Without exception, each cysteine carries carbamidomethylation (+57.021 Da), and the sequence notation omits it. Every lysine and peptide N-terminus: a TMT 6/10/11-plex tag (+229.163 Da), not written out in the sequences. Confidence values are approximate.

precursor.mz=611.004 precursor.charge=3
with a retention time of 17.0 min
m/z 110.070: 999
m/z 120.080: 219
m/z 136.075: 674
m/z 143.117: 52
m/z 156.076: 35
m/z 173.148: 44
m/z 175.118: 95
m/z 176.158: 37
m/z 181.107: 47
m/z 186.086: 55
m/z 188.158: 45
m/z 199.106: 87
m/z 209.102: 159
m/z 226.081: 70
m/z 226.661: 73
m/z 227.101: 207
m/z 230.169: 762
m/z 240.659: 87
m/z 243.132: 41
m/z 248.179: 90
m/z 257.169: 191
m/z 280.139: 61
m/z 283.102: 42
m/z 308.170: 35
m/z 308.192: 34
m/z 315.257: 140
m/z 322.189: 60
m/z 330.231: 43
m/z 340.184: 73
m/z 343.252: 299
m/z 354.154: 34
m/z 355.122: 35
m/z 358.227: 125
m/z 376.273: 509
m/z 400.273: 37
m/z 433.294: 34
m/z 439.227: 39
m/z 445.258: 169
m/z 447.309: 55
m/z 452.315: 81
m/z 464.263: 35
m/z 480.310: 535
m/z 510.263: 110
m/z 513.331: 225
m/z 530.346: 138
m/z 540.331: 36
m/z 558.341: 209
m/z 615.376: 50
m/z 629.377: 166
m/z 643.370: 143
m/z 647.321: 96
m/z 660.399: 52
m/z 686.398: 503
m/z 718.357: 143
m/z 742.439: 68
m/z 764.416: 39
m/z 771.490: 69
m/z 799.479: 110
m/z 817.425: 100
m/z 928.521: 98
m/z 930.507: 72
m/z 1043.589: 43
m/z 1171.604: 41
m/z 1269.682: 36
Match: QSIAGLEENFHK (99%)
Mods: only the fixed ones
Monoisotopic mass: 1830.0041 Da
Backbone bonds with an ion: 10 of 11
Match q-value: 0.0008
Observed mass: 1829.990 Da
Specificity: one end was not made by the enzyme
Residues whose order the peaks leave open: E8-N9
Ion assignments: 110.070 H immonium, 120.080 F immonium, 230.169 cleaved tag, 243.132 int(LE), 257.169 y2(2+), 322.189 y3-NH3(2+), 330.231 a1, 358.227 b1, 376.273 y1, 445.258 b2, 513.331 y2, 530.346 a3, 540.331 b3-H2O, 558.341 b3, 629.377 b4, 643.370 y3-NH3, 660.399 y3, 686.398 b5, 771.490 a6, 799.479 b6, 928.521 b7, 1171.604 b9

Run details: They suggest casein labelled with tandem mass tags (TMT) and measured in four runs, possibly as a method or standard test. Digest: trypsin. For these spectra the fragmentation method was HCD.